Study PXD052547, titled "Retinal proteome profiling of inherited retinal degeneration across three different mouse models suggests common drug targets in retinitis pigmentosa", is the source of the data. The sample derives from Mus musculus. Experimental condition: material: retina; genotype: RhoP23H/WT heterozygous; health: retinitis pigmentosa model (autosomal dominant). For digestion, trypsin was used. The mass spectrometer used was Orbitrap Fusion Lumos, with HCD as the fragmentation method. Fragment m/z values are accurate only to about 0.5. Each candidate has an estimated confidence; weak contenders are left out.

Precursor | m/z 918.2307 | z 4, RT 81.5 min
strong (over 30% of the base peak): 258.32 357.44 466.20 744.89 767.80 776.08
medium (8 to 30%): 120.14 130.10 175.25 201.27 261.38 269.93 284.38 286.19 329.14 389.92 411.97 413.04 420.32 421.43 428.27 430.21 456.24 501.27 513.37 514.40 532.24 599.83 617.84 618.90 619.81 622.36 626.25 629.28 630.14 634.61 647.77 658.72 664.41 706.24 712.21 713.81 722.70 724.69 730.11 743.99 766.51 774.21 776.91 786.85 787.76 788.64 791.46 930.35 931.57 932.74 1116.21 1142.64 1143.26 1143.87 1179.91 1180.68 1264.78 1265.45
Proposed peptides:
1. VSGLVGPVNPAAC(+57.02)RPAELLAQEAGVALVPWGC(+57.02)PGTR | 90%
Mods: carbamidomethylation on C13 and carbamidomethylation on C32; Molecular formula: C161H261N47O47S2; Calculated mass: 3668.8919 Da; Error: +0.5 ppm; Matched intensity: 25%; Backbone bonds with an ion: 9 of 35; From protein: Retinal guanylyl cyclase 1 (Gucy2e, P52785); Species: Mus musculus; Order not fixed by the main ion series: V1-L4, P7-A16, E17-G24, V25-A26, L27-V28, P29-C32, P33-T35
Explained peaks: 466.20 y8 2+ | 357.44 b4 | 930.35 y8 | 456.24 b5 | 1179.91 b24 2+ | 430.21 y4 | 629.28 y6-H2O | 513.37 b6 | 1142.64 y10 | 774.21 b16 2+ | 175.25 y1 | 1264.78 b26 2+